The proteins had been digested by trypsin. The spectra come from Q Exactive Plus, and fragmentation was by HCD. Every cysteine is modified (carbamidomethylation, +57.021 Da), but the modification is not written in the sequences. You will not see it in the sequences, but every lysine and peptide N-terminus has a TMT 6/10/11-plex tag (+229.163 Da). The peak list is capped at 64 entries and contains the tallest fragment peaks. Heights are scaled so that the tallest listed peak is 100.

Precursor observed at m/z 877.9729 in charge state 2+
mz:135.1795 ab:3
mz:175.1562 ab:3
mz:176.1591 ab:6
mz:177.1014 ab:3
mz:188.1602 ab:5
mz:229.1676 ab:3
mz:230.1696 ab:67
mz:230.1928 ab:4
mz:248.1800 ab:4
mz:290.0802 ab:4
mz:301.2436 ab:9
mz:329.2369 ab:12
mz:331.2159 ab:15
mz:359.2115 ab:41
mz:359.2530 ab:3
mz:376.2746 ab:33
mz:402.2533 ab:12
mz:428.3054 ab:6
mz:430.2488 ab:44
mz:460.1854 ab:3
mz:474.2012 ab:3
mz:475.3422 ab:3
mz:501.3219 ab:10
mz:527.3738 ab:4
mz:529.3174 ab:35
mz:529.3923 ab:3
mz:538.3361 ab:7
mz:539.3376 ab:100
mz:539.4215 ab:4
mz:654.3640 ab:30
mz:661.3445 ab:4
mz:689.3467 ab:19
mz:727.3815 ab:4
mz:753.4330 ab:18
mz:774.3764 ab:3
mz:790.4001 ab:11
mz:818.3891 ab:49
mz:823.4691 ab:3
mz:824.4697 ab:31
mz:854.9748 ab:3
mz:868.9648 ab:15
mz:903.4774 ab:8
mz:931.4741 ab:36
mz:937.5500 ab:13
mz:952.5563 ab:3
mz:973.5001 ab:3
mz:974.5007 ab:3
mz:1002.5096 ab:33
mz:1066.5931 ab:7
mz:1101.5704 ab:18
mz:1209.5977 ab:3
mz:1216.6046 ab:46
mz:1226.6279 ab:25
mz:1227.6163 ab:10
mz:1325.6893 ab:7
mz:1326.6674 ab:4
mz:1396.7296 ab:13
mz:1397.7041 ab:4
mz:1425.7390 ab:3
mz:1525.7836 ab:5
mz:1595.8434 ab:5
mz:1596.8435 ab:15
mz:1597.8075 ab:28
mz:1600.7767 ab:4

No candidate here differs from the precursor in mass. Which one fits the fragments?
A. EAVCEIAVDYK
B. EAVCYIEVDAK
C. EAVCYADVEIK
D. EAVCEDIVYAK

Option A: EAVCEIAVDYK. Matches among the b and y ions: 19 for A, 9 for B, 9 for C and 11 for D.

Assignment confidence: 0.99
Peak labels:
539.3376 → y2
230.1696 → intact tag
818.3891 → b5
1216.6046 → b9
430.2488 → b2
359.2115 → b1
931.4741 → b6
529.3174 → b3
1002.5096 → b7
376.2746 → y1
824.4697 → y5
654.3640 → y3
1226.6279 → y8
689.3467 → b4
753.4330 → y4
1101.5704 → b8
331.2159 → a1
868.9648 → parent-18^2
937.5500 → y6
1396.7296 → y10
402.2533 → a2
501.3219 → a3
903.4774 → a6
1066.5931 → y7
1325.6893 → y9
290.0802 → internal-CE
460.1854 → internal-AVCE
474.2012 → internal-CEIA
1209.5977 → y8-17